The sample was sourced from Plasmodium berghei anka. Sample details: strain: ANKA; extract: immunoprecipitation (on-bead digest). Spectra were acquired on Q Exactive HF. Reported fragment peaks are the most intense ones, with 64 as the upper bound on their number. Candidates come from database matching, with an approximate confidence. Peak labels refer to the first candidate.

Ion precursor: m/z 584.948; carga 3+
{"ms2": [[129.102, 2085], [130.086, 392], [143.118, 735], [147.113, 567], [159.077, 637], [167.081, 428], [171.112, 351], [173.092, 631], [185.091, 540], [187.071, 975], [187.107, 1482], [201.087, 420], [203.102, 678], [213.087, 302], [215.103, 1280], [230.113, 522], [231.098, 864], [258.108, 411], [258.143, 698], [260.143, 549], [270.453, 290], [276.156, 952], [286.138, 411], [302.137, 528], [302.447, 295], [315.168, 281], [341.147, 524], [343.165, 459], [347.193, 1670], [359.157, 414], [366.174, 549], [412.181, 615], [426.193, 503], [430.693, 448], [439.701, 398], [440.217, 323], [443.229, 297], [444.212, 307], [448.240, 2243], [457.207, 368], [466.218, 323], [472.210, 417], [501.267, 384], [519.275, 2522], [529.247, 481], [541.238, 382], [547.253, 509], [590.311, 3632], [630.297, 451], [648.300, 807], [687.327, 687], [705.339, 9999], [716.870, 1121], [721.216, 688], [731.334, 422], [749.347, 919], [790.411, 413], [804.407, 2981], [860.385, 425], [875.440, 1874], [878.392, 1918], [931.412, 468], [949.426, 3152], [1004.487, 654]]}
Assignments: -
Assignment: no reliable match
Measured neutral mass: 1751.822 Da